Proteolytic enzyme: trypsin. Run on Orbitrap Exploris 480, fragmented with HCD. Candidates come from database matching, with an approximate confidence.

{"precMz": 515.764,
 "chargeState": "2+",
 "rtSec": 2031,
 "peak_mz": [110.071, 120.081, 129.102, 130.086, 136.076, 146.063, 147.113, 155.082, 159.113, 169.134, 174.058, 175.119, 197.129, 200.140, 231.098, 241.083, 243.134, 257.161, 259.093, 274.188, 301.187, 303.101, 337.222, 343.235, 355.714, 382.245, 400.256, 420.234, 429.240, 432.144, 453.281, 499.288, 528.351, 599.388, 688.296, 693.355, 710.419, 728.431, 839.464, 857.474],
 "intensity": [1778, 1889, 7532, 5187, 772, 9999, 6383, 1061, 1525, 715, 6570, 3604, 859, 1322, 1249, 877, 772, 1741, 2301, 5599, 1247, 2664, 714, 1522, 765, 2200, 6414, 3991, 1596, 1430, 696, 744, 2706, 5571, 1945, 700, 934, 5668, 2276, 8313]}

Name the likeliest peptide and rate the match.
{"(+42.01)-MEEAKGPVK": "99%"}

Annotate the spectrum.
129.102 y1-H2O, 130.086 y1-NH3, 146.063 a1, 147.113 y1, 155.082 internal GP, 169.134 internal PV-CO, 174.058 b1, 197.129 internal PV, 200.140 internal AK, 231.098 internal EE-CO, 241.083 internal EE-H2O, 257.161 internal AKG, 259.093 internal EE, 303.101 b2, 343.235 y3, 355.714 y7-H2O++, 382.245 y4-H2O, 400.256 y4, 420.234 y8-H2O++, 429.240 y8++, 432.144 b3, 528.351 y5, 599.388 y6, 688.296 b6, 710.419 y7-H2O, 728.431 y7, 839.464 y8-H2O, 857.474 y8

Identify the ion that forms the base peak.
m/z 146.063 is identified as a1, representing the first residue (M), charge 1+, minus CO.

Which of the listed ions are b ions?
b1, b2, b3 and b6.

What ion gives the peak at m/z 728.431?
The identity of the m/z 728.431 peak is y7: the last 7 residues (EAKGPVK), charge 1+.